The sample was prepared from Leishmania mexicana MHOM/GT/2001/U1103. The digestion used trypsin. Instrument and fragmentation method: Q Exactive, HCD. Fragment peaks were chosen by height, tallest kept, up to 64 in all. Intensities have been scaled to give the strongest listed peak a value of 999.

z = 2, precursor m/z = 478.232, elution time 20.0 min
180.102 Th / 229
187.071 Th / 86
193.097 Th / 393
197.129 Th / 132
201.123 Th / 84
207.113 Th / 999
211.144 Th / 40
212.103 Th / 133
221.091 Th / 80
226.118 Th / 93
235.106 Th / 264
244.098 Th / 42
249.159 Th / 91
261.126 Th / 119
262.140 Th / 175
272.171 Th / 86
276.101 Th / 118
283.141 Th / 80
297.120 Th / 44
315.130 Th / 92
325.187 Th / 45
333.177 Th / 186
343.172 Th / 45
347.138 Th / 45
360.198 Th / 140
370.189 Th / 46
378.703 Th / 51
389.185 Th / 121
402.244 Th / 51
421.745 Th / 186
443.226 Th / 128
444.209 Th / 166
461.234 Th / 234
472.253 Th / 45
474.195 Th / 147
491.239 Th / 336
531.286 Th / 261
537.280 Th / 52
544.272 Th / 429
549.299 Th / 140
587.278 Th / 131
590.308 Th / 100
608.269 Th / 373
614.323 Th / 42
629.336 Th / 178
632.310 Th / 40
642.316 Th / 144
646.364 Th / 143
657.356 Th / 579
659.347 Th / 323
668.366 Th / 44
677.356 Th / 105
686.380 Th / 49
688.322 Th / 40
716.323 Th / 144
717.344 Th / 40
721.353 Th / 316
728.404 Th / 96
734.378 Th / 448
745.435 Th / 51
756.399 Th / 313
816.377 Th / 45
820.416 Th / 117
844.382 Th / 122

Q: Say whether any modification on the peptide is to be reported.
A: Yes, it bears oxidation on M4.

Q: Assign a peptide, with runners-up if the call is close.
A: AYLM[Oxidation]QADK - very high

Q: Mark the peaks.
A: y2 = 262.140; y3 = 333.177; y4 = 461.234; y5 = 608.269; y6 = 721.353; b2 = 235.106; y4-H2O = 443.226; y4-NH3 = 444.209; y5-CH4SO = 544.272; y6-CH4SO = 657.356; y7-CH4SO = 820.416; a2 = 207.113; internal QAD = 315.130; internal M[Oxidation]QA = 347.138; internal LM[Oxidation]Q = 389.185
Probably mixed in: ISRDDEQVMANR (3+), giving b2 = 201.123; y3 = 360.198; b4 = 472.253; y4 = 491.239; b5 = 587.278; y5 = 590.308; b6 = 716.323; b7 = 844.382